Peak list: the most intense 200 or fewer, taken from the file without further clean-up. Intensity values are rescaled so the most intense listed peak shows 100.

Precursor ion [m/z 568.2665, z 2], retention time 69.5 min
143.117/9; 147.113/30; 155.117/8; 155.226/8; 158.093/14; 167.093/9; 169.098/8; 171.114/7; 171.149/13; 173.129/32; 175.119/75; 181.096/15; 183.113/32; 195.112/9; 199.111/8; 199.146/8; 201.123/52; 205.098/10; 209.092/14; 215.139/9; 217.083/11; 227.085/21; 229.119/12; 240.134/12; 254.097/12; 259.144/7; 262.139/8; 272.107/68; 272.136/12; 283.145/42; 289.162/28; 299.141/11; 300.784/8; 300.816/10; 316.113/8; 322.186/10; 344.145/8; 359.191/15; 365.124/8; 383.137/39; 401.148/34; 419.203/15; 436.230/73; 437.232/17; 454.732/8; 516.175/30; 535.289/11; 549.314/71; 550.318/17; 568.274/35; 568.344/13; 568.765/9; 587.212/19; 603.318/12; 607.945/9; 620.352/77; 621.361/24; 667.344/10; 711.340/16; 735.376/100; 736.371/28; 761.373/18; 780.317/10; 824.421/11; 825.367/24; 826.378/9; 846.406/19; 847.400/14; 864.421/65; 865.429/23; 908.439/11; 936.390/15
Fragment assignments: y6+ (735.376), y5+ (620.352), y1+ (175.119), y3+ (436.230), y4+ (549.314), b2+ (272.107), y7+ (864.421), b3-H2O+ (383.137), b3+ (401.148), b4+ (516.175), y2+ (289.162), y5+ isotope (621.361), y7+ isotope (865.429), b5+ (587.212), y7-H2O+ (846.406), y4+ isotope (550.318), y3+ isotope (437.232), y6-H2O++ (359.191), y3-NH3+ (419.203), y1-NH3+ (158.093), y2-NH3+ (272.136), b2-H2O+ (254.097), internal EDA (316.113)
Likeliest peptide: C(+39.99)KEDAIFNR
Probability correct: 75%
Other contenders: something unlisted - 25%
Measured neutral mass: 1134.518 Da

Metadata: The sample was prepared from Rattus norvegicus. Sample conditions: strain: Sprague-Dawley; material: liver; treatment: disulfiram; dose: 100 mg/kg body weight; medium: standard diet; time: 12 weeks. Protease: trypsin. Spectra from Q Exactive, fragmentation method HCD.